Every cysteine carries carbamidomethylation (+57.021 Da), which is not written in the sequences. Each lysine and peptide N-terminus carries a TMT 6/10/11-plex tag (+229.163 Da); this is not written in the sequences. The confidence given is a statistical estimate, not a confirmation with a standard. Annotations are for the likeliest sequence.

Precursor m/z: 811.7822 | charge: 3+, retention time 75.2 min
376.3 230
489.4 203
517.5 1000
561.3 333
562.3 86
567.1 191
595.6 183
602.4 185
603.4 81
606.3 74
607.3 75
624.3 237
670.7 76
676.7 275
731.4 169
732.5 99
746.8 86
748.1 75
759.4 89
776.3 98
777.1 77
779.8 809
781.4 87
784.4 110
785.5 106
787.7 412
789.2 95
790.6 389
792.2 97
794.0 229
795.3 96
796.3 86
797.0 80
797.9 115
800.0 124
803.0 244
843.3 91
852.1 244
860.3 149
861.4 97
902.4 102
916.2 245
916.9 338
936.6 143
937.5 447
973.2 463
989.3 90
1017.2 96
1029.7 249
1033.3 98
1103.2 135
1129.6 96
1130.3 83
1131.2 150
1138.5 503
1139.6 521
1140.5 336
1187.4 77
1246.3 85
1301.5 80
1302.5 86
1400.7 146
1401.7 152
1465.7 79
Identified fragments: y1 = 376.3; y2 = 489.4; y3 = 602.4; y4 = 731.4; y11 = 1400.7; y13 2+ = 937.5; b3 = 561.3; b5 2+ = 517.5; b6 2+ = 567.1; b7 2+ = 595.6; b11 2+ = 787.7; b12 2+ = 852.1; b13 2+ = 916.9; b14 2+ = 973.2; b15 2+ = 1029.7; b3 isotope = 562.3; y3 isotope = 603.4; y4 isotope = 732.5; y11 isotope = 1401.7
What it could be:
#1 SEDKDVGGPTEEELLK (prob. 0.99)
Modified residues: only the fixed ones; Molecular formula: C97[13C]12H180N21[15N]3O37; Calculated mass: 2432.3255 Da; Bond coverage: 9 of 15; Source protein: BTB/POZ domain-containing protein KCTD3 (KCTD3, Q9Y597); Residues: 579-594; Organism: Homo sapiens; Order not fixed by the main ion series: S1-D3, K4-D5, G8-E11

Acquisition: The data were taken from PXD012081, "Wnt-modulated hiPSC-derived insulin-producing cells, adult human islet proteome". Species sampled: Homo sapiens. Conditions of this sample: run type: fraction series; material: hiPSC-derived pancreatic endocrine cells and adult pancreatic islets (mixed in TMT pool); extract: basic pH reversed-phase peptide fraction. Protease: trypsin. Measured on Orbitrap Fusion (CID). Fragment m/z values are accurate only to about 0.5.